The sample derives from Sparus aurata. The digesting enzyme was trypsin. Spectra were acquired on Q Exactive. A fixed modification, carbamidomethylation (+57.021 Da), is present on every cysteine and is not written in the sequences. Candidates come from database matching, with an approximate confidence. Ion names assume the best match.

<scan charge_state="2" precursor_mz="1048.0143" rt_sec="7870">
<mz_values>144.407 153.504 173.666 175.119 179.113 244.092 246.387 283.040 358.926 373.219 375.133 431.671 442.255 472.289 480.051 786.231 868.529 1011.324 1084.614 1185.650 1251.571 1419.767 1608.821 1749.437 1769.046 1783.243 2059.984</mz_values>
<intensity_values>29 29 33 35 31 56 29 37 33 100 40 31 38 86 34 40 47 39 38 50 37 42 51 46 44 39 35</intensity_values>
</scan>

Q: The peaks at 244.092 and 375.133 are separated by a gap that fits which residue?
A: Here the gap is 131.041, a match for methionine (M) with its residue mass of 131.040.

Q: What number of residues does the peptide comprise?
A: Peptide length = 19 residues.

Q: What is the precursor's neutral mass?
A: A neutral mass of 2094.014 Da follows from (m/z − 1.00728) × 2.

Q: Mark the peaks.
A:
* 175.119 = y1 +R
* 373.219 = y3 +PT
* 472.289 = y4 +V
* 868.529 = y8
* 1084.614 = y10 +N(deam)T
* 1185.650 = y11 +T
* 1419.767 = y13 +SF
* 244.092 = b2 +EN
* 375.133 = b3 +M

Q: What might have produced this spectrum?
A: ENMIGMSFTN(deam)TSPLVVPTR
Chance of being right: 95%

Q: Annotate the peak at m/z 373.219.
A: The peak at m/z 373.219 is the ion y3, which here means the last 3 residues (PTR), charge 1+.

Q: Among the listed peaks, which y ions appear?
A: y1, y3, y4, y8, y10, y11 and y13.

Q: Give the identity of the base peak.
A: What appears at m/z 373.219 is y3, namely the last 3 residues (PTR), charge 1+.

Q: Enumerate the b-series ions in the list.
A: b2 and b3.